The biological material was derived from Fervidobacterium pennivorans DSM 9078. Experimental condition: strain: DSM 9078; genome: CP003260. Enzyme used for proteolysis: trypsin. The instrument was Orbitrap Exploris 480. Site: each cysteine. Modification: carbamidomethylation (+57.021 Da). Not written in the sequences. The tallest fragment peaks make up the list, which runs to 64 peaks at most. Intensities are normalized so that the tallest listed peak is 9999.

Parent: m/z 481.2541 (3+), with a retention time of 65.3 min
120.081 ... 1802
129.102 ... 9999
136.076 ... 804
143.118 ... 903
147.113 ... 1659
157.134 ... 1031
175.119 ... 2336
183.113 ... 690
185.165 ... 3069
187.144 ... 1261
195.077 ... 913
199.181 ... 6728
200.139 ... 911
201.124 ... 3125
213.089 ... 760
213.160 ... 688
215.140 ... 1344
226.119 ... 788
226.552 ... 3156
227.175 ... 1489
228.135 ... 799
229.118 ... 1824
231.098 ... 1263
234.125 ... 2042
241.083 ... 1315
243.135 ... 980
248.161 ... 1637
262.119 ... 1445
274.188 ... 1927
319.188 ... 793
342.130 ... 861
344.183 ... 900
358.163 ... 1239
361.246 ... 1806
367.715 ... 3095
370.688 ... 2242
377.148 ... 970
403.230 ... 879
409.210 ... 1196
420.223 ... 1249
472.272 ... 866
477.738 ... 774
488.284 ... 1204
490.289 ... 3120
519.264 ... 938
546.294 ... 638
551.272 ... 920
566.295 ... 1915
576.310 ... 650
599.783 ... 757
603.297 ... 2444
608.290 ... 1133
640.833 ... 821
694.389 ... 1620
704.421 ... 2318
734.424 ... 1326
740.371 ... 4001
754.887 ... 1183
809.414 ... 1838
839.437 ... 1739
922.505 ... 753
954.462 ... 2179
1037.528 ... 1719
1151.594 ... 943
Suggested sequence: LLNFDVHDELAR
Posterior probability: 99%
Runners-up: none
Calculated mass: 1440.7361 Da
Error: +3.0 ppm
Share of listed intensity explained: 29%
Backbone bonds with an ion: 7 of 11
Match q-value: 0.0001
Protein match: CRISPR system single-strand-specific deoxyribonuclease Cas10/Csm1 (subtype III-A) (Ferpe_1554, H9UDM8)
Precursor neutral mass: 1440.740 Da
Marked peaks:
120.081 ... 1802 [F immonium]
129.102 ... 9999 [unknown]
136.076 ... 804 [unknown]
143.118 ... 903 [unknown]
147.113 ... 1659 [unknown]
157.134 ... 1031 [unknown]
175.119 ... 2336 [y1]
183.113 ... 690 [unknown]
185.165 ... 3069 [unknown]
187.144 ... 1261 [unknown]
195.077 ... 913 [unknown]
199.181 ... 6728 [a2]
200.139 ... 911 [unknown]
201.124 ... 3125 [unknown]
213.089 ... 760 [unknown]
213.160 ... 688 [unknown]
215.140 ... 1344 [unknown]
226.119 ... 788 [unknown]
226.552 ... 3156 [unknown]
227.175 ... 1489 [b2]
228.135 ... 799 [unknown]
229.118 ... 1824 [unknown]
231.098 ... 1263 [unknown]
234.125 ... 2042 [unknown]
241.083 ... 1315 [unknown]
243.135 ... 980 [unknown]
248.161 ... 1637 [unknown]
262.119 ... 1445 [unknown]
274.188 ... 1927 [unknown]
319.188 ... 793 [unknown]
342.130 ... 861 [unknown]
344.183 ... 900 [unknown]
358.163 ... 1239 [DEL internal]
361.246 ... 1806 [unknown]
367.715 ... 3095 [unknown]
370.688 ... 2242 [y6(2+)]
377.148 ... 970 [NFD internal]
403.230 ... 879 [unknown]
409.210 ... 1196 [unknown]
420.223 ... 1249 [b7(2+)]
472.272 ... 866 [unknown]
477.738 ... 774 [b8(2+)]
488.284 ... 1204 [b4]
490.289 ... 3120 [unknown]
519.264 ... 938 [unknown]
546.294 ... 638 [unknown]
551.272 ... 920 [y9(2+)]
566.295 ... 1915 [unknown]
576.310 ... 650 [unknown]
599.783 ... 757 [y10-NH3(2+)]
603.297 ... 2444 [unknown]
608.290 ... 1133 [y10(2+)]
640.833 ... 821 [unknown]
694.389 ... 1620 [unknown]
704.421 ... 2318 [unknown]
734.424 ... 1326 [unknown]
740.371 ... 4001 [y6]
754.887 ... 1183 [unknown]
809.414 ... 1838 [unknown]
839.437 ... 1739 [b7]
922.505 ... 753 [unknown]
954.462 ... 2179 [b8]
1037.528 ... 1719 [unknown]
1151.594 ... 943 [unknown]